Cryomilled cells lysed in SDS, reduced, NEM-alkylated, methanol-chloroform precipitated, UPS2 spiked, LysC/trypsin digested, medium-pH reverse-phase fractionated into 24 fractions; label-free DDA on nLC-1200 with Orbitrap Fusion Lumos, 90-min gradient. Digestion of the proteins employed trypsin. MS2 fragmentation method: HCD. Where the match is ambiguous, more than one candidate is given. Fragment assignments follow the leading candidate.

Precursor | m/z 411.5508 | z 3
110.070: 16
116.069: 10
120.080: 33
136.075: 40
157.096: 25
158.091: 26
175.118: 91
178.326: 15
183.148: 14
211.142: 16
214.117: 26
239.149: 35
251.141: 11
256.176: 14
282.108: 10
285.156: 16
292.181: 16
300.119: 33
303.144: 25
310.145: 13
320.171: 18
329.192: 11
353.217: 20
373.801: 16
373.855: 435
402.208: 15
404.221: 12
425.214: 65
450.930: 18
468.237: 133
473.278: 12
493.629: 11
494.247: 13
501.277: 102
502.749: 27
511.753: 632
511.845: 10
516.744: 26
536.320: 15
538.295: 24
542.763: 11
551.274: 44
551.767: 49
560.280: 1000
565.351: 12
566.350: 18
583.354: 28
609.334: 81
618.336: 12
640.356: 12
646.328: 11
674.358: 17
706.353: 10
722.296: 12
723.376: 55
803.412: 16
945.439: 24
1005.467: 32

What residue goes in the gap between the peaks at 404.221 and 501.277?
The gap comes to 97.056. The residue that fits is proline (P), residue mass 97.053.

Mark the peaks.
{"136.075": "imm Y", "158.091": "y1-NH3", "175.118": "y1", "183.148": "a2", "211.142": "b2", "251.141": "y5 2+", "282.108": "int(PSD-H2O)", "300.119": "int(PSD)", "320.171": "int(YR)", "329.192": "y6 2+", "373.855": "y10 3+", "402.208": "y7-NH3 2+", "404.221": "y4", "468.237": "y8 2+", "494.247": "b9 2+", "501.277": "y5", "502.749": "y9-H2O 2+", "511.753": "y9 2+", "551.274": "y10-H2O 2+", "551.767": "y10-NH3 2+", "560.280": "y10 2+", "640.356": "y6-NH3", "803.412": "y7-NH3", "1005.467": "y9-NH3"}

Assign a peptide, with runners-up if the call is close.
IPSDYRPSAAR
Certainty: high